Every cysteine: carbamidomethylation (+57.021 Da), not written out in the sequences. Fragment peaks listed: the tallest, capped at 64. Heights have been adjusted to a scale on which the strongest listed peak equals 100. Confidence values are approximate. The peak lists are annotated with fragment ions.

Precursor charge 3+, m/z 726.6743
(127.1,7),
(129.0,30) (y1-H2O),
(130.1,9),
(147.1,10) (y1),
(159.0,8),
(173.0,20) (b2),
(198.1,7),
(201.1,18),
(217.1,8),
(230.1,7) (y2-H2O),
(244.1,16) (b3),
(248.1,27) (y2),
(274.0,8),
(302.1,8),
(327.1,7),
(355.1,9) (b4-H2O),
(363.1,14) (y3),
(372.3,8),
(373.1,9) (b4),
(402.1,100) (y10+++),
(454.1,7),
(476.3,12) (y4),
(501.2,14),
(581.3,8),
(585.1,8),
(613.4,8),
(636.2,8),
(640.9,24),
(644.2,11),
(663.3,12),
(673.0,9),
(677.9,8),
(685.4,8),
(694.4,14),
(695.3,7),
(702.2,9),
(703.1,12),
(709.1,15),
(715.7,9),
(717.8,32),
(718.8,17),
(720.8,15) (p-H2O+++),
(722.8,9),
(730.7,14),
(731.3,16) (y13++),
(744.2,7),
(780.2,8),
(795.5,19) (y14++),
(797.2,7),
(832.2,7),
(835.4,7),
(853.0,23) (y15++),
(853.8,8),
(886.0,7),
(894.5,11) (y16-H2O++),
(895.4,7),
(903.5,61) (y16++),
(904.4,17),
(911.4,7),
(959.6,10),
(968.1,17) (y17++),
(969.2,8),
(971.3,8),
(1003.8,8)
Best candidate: GDAETDEGSLNEKQEVLDTK (0.99)
Modified residues: none
Formula: C88H144N24O40
Precursor error: +1.8 ppm
Explained intensity: 47%
Order taken from the database: G1-D2, G8-L10, N11-V16

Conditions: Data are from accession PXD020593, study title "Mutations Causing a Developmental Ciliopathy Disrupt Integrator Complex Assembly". Organisms in this study: Drosophila melanogaster and Homo sapiens. Digestion enzyme: trypsin. Source instrument: Orbitrap Fusion. The fragment scans are low resolution (about ±0.5 m/z).